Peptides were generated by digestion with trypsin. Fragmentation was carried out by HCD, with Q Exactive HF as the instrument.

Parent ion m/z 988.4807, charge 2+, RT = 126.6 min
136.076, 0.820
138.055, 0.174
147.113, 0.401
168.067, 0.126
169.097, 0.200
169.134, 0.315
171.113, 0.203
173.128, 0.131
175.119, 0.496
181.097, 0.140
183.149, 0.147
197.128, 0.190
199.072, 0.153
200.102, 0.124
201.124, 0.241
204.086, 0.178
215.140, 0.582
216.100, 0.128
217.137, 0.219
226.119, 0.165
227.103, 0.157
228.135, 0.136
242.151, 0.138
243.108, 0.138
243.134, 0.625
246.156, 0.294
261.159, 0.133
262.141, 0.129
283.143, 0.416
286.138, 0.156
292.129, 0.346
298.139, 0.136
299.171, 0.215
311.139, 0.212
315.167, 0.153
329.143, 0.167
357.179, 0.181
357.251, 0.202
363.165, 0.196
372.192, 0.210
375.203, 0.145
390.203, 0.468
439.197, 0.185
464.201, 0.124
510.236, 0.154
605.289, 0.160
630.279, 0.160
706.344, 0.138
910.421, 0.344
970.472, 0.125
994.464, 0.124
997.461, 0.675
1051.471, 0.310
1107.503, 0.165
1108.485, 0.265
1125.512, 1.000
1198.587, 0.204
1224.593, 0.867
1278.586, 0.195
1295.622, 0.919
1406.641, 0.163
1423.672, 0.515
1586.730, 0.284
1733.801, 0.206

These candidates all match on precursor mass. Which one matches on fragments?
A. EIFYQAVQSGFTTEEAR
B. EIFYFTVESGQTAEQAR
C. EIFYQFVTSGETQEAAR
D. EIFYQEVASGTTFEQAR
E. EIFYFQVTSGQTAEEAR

Answer: A

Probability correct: 0.99
Identified fragments:
175.12 → y(1)
246.16 → y(2)
375.20 → y(3)
605.29 → y(5)
706.34 → y(6)
910.42 → y(8)
997.46 → y(9)
1125.51 → y(10)
1224.59 → y(11)
1295.62 → y(12)
1423.67 → y(13)
1586.73 → y(14)
1733.80 → y(15)
243.13 → b(2)
390.20 → b(3)
1107.50 → y(10)-18
1108.49 → y(10)-17
1278.59 → y(12)-17
1406.64 → y(13)-17
372.19 → b(3)-18
215.14 → a(2)
171.11 → internal AV
200.10 → internal QA
216.10 → internal QS
228.14 → internal VQ
261.16 → internal IF
283.14 → internal FY-28
292.13 → internal YQ
299.17 → internal QAV
311.14 → internal FY
315.17 → internal VQS
363.17 → internal YQA
439.20 → internal FYQ
510.24 → internal FYQA
136.08 → immonium Y